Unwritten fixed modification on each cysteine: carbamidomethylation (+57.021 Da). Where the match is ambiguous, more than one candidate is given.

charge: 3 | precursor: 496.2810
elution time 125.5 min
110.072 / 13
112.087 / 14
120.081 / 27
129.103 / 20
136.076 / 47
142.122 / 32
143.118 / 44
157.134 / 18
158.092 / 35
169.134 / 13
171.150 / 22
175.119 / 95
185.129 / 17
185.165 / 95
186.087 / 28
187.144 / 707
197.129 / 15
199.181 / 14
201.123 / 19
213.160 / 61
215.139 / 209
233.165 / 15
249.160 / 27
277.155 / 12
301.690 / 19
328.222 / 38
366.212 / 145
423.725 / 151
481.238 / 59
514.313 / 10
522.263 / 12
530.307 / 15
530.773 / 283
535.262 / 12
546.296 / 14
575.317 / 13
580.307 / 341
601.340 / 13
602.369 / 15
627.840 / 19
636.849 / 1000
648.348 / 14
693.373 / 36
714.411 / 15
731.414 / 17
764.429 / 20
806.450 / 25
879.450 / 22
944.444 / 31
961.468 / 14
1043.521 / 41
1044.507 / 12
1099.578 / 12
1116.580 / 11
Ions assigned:
ion	m/z
R-NH3 immonium	112.09
y1-NH3+	158.09
y1+	175.12
internal LV-CO	185.17
a2+	187.14
b2-H2O+	197.13
internal SI	201.12
internal LV	213.16
b2+	215.14
y5++	301.69
b3+	328.22
y6++	366.21
y7++	423.73
y8++	481.24
y4-NH3+	514.31
y9-NH3++	522.26
y9++	530.77
y10++	580.31
y5+	602.37
y11-H2O++	627.84
y11++	636.85
b12-NH3++	648.35
y6+	731.41
y8-NH3+	944.44
y8+	961.47
b10+	1043.52
Peptide matches:
1. TILVVDDEASIRR (firm)
Calculated mass: 1485.8151 Da | Backbone bonds with an ion: 9 of 12 | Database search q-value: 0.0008 | Measured neutral mass: 1485.821 Da

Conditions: Sample details: organism: Synechococcus; treatment: cyanophage infection. Proteins were proteolysed with trypsin. Spectra were acquired by HCD fragmentation; the instrument was Q Exactive.